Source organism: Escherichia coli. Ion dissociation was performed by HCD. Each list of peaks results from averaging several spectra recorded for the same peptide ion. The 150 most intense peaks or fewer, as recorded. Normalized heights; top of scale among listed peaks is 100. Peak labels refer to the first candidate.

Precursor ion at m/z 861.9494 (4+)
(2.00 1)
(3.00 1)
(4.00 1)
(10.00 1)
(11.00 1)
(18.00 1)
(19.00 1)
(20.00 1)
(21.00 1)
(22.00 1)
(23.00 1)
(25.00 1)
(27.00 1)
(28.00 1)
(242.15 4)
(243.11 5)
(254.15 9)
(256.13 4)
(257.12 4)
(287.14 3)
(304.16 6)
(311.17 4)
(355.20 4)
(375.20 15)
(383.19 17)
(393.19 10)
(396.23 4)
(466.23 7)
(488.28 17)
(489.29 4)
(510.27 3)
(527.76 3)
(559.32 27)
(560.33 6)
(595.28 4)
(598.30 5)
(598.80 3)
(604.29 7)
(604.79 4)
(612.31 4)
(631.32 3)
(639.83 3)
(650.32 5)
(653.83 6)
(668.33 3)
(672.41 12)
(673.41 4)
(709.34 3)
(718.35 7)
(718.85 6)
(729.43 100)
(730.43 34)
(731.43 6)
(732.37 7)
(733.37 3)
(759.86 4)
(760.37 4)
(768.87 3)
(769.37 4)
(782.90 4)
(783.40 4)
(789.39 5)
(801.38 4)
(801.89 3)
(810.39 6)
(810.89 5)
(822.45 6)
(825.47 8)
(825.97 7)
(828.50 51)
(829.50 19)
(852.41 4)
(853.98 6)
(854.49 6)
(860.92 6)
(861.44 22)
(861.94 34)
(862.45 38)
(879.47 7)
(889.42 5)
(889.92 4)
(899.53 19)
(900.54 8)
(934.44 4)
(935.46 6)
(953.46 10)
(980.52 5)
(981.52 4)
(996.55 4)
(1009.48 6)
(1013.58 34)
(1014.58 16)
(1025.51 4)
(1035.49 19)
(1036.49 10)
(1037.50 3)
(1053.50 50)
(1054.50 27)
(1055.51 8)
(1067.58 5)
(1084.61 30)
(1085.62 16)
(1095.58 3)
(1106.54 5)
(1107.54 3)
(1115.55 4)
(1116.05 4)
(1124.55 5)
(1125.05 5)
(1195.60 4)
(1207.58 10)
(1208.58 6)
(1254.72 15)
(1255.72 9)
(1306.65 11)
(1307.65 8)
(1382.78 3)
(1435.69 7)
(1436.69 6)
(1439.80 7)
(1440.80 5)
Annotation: 242.15 -> int(GLA); 243.11 -> int(GQG); 254.15 -> int(PGV); 256.13 -> b3; 257.12 -> int(ANA); 287.14 -> y2-NH3; 304.16 -> y2; 355.20 -> int(TPGV); 375.20 -> y3; 383.19 -> int(PGVE); 393.19 -> b4; 396.23 -> int(PLGQ); 488.28 -> y4; 489.29 -> y4 M+1; 559.32 -> y5; 560.33 -> y5 M+1; 595.28 -> b12-H2O 2+; 604.29 -> b12 2+; 604.79 -> b12 2+ M+1; 631.32 -> int(PGHPEI); 653.83 -> b13 2+; 672.41 -> y6; 673.41 -> y6 M+1; 709.34 -> b14-H2O 2+; 718.35 -> b14 2+; 718.85 -> b14 2+ M+1; 729.43 -> y7; 730.43 -> y7 M+1; 731.43 -> y7 M+2; 732.37 -> b7; 733.37 -> b7 M+1; 759.86 -> b15-H2O 2+; 760.37 -> b15-H2O 2+ M+1; 768.87 -> b15 2+; 769.37 -> b15 2+ M+1; 789.39 -> b8; 810.39 -> b16-H2O 2+; 810.89 -> b16-H2O 2+ M+1; 825.47 -> y17 2+; 825.97 -> y17 2+ M+1; 828.50 -> y8; 829.50 -> y8 M+1; 853.98 -> y18 2+; 854.49 -> y18 2+ M+1; 861.94 -> precursor 4+; 889.42 -> b18-H2O 2+; 889.92 -> b18-H2O 2+ M+1; 899.53 -> y9; 900.54 -> y9 M+1; 934.44 -> b9-H2O; 996.55 -> y10-NH3; 1013.58 -> y10; 1014.58 -> y10 M+1; 1025.51 -> a10; 1035.49 -> b10-H2O; 1036.49 -> b10-H2O M+1; 1037.50 -> b10-H2O M+2; 1053.50 -> b10; 1054.50 -> b10 M+1; 1055.51 -> b10 M+2; 1067.58 -> y11-NH3; 1084.61 -> y11; 1085.62 -> y11 M+1; 1115.55 -> b23-H2O 2+; 1116.05 -> b23-H2O 2+ M+1; 1124.55 -> b23 2+; 1125.05 -> b23 2+ M+1; 1207.58 -> b12; 1208.58 -> b12 M+1; 1254.72 -> y13; 1255.72 -> y13 M+1; 1306.65 -> b13; 1307.65 -> b13 M+1; 1382.78 -> y14; 1435.69 -> b14; 1436.69 -> b14 M+1; 1439.80 -> y15; 1440.80 -> y15 M+1
Peptide call: TPGHPEIGYTPGVETTTGPLGQGLANAVGLAIAER
Confidence: 0.99
Other possibilities: none
Formula: C151H242N42O50; Theoretical neutral mass: 3443.7685 Da; Intensity explained: 82%; From protein: Transketolase 2 (tktB, P33570); Protein positions: 96-130; Protein's organism: Escherichia coli